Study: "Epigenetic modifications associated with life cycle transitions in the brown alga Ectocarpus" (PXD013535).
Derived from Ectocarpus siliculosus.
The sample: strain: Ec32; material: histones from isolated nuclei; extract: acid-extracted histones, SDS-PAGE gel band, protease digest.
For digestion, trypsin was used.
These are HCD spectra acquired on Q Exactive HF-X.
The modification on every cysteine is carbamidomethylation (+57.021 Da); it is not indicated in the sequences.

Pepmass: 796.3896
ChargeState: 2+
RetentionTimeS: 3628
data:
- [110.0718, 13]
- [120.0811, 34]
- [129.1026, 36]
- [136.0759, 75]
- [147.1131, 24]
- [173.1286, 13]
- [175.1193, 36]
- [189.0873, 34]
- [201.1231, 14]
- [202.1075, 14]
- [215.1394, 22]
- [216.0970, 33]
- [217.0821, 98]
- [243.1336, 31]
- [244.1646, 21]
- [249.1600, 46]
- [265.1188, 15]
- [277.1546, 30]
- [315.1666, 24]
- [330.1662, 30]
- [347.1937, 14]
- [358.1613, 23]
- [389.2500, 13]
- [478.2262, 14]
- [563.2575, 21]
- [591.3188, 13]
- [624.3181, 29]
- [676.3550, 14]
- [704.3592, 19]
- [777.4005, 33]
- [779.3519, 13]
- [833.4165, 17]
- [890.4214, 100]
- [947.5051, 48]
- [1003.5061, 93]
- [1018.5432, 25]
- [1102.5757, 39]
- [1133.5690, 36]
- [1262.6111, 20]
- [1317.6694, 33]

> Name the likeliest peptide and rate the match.
SELEDAGLTLSEAEK - almost certain

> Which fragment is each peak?
y1-18 = 129.1026, y1 = 147.1131, a2 = 189.0873, b2 = 217.0821, b3 = 330.1662, y3 = 347.1937, int(LED) = 358.1613, y6 = 676.3550, y7 = 777.4005, y9 = 947.5051, y10 = 1018.5432, y11 = 1133.5690, y12 = 1262.6111

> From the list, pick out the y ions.
y1, y3, y6, y7, y9, y10, y11 and y12.

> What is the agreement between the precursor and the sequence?
+1.4 ppm, based on a calculated m/z of 796.3885.

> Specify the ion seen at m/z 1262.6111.
At m/z 1262.6111: y12, corresponding to the last 12 residues (EDAGLTLSEAEK), charge 1+.

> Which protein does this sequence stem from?
Uncharacterized protein (Esi_0012_0107, D8LDI8), residues 112 to 126.